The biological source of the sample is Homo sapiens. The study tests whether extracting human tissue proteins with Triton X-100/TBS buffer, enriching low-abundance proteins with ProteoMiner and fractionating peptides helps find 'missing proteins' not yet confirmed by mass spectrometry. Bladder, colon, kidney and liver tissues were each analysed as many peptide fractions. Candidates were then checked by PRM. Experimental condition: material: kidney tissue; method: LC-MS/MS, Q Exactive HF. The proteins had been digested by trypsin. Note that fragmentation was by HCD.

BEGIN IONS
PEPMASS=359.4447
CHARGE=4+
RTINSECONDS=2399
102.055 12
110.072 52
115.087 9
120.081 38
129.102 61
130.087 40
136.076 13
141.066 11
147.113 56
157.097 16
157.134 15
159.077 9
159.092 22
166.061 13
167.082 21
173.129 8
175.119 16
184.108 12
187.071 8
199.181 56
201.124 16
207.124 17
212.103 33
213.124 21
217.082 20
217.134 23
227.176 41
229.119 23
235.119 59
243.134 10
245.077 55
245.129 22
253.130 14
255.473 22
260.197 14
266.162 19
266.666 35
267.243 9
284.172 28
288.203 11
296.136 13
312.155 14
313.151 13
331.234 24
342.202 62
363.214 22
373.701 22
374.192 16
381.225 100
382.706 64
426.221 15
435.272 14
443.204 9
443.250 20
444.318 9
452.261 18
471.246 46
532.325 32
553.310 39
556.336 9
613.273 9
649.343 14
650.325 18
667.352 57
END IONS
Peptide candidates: {"LLDELSPNTAPHK": "99%"}
Elemental formula: C63H103N17O21
Precursor mass error: -1.2 ppm
Backbone bonds with an ion: 11 of 12
Protein's organism: Homo sapiens
Stretches of unproven order: none
Annotated peaks: 102.055 (immonium E) | 110.072 (immonium H) | 129.102 (y1-H2O) | 130.087 (y1-NH3) | 147.113 (y1) | 173.129 (int(LS-CO)) | 184.108 (int(PN-CO)) | 199.181 (a2) | 201.124 (int(LS)) | 207.124 (int(PH-CO)) | 212.103 (int(PN)) | 217.082 (int(DE-CO)) | 227.176 (b2) | 229.119 (int(LD)) | 235.119 (int(PH)) | 243.134 (int(EL)) | 245.077 (int(DE)) | 255.473 (y7 3+) | 266.162 (y2-H2O) | 284.172 (y2) | 313.151 (int(PNT)) | 342.202 (b3) | 363.214 (y3-H2O) | 373.701 (y7-H2O 2+) | 374.192 (y7-NH3 2+) | 381.225 (y3) | 382.706 (y7 2+) | 426.221 (y8 2+) | 443.250 (a4) | 452.261 (y4) | 471.246 (b4) | 553.310 (y5) | 649.343 (y6-H2O) | 650.325 (y6-NH3) | 667.352 (y6)